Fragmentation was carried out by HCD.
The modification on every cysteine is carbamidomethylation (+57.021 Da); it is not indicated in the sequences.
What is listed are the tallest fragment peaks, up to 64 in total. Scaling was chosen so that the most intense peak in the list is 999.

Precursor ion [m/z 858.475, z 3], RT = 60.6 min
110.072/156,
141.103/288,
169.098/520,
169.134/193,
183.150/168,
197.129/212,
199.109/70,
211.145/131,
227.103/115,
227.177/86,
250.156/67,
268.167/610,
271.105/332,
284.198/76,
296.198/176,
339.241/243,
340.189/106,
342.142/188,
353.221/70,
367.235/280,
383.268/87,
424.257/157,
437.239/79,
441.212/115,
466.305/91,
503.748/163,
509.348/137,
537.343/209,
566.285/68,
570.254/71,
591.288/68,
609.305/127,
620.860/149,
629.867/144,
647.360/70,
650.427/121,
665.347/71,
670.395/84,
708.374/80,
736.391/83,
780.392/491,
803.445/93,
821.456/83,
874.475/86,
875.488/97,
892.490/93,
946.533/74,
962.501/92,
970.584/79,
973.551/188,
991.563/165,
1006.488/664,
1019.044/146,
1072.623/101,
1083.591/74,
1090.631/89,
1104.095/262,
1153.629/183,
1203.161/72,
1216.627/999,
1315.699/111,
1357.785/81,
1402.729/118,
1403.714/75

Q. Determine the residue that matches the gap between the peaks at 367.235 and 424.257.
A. With a residue mass of 57.021, glycine (G) matches the gap of 57.022.

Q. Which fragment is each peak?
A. y2+ +HD at 271.105, y3+ +A at 342.142, y4+ +V at 441.212, y5+ +E at 570.254, y7+ +PL at 780.392, y9+ +PE at 1006.488, y9++ at 503.748, y11+ +PL at 1216.627, y12+ +V at 1315.699, y13+ +S at 1402.729, y18++ at 962.501, y19++ +L at 1019.044, y21++ +GI at 1104.095, y22++ +V at 1153.629, y23++ +V at 1203.161, b2+ +AP at 169.098, b3+ +V at 268.167, b4+ +V at 367.235, b5+ +G at 424.257, b6+ +I at 537.343, b7+ +L at 650.427, b13++ at 629.867, b14+ +V at 1357.785, b3-H2O+ at 250.156, b13-H2O++ at 620.860, b14-H2O++ at 670.395, a2+ at 141.103, a4+ at 339.241, a6+ at 509.348, PV-CO internal at 169.134, PL-CO internal at 183.150, PV internal at 197.129, PE-CO internal at 199.109, PL internal at 211.145, PE internal at 227.103, IL internal at 227.177, GIL internal at 284.198, PVV internal at 296.198, LPE internal at 340.189, PVVG internal at 353.221, VGIL internal at 383.268, PLPE internal at 437.239, PVVGI internal at 466.305, PEPLE internal at 566.285, imm(H) at 110.072

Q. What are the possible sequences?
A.
  APVVGILVLDGHSVPLPEPLEVAHD: near certain

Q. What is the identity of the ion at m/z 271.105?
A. The peak at m/z 271.105 is assigned to y2+, which represents the last 2 residues (HD), charge 1+.